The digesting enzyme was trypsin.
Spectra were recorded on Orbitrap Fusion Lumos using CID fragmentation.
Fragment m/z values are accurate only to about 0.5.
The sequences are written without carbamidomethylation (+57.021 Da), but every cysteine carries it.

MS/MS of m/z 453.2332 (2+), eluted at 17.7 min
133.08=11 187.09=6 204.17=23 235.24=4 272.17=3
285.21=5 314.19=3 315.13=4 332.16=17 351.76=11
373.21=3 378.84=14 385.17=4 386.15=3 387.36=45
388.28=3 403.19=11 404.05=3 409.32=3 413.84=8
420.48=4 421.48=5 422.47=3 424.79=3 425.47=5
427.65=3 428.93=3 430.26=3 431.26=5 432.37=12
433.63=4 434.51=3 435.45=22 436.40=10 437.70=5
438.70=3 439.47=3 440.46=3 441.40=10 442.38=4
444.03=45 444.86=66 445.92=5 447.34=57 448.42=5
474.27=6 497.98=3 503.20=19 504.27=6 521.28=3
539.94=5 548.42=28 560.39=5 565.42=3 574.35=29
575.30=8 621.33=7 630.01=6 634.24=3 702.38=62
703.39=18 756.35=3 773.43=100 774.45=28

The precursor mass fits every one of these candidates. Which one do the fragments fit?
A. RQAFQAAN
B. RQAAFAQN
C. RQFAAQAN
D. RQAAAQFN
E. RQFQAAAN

It is C, RQFAAQAN.

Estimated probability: 0.99
Assignments: y1 133.08; y2-NH3 187.09; y2 204.17; b2 285.21; y3-H2O 314.19; y3-NH3 315.13; y3 332.16; b6^2 351.76; y4-H2O 385.17; b7^2 387.36; y4 403.19; y4 iso1 404.05; b3 432.37; p-H2O^2 444.03; y5 474.27; b4 503.20; b4 iso1 504.27; b5 574.35; b5 iso1 575.30; y6 621.33; b6 702.38; b6 iso1 703.39; b7-NH3 756.35; b7 773.43; b7 iso1 774.45